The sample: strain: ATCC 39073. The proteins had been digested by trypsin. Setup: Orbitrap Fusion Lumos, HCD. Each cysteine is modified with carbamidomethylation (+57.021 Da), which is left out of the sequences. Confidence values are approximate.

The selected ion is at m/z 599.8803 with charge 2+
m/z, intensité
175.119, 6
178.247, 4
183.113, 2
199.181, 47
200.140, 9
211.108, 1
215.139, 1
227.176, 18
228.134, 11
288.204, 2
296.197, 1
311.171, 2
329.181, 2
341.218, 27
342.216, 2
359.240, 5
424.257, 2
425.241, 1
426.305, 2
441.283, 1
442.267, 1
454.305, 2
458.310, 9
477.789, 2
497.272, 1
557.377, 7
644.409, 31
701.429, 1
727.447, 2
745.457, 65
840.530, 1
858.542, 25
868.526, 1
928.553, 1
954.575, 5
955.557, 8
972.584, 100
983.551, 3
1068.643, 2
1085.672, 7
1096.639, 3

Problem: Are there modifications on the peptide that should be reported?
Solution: Modifications to report: none.

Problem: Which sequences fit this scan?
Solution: IINLTSVVALR
Probability: 0.99

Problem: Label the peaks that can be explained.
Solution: 175.119 -> y1, 288.204 -> y2, 359.240 -> y3, 458.310 -> y4, 557.377 -> y5, 644.409 -> y6, 745.457 -> y7, 858.542 -> y8, 972.584 -> y9, 1085.672 -> y10, 227.176 -> b2, 341.218 -> b3, 454.305 -> b4, 342.216 -> y3-NH3, 441.283 -> y4-NH3, 727.447 -> y7-H2O, 954.575 -> y9-H2O, 955.557 -> y9-NH3, 477.789 -> y9-H2O 2+, 1068.643 -> y10-NH3, 199.181 -> a2, 426.305 -> a4, 200.140 -> int. IN-CO, 215.139 -> int. LT, 228.134 -> int. IN, 311.171 -> int. NLT-H2O, 329.181 -> int. NLT, 442.267 -> int. INLT

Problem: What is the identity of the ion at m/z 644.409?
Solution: m/z 644.409 is y6: the last 6 residues (SVVALR), charge 1+.

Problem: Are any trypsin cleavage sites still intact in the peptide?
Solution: It has none.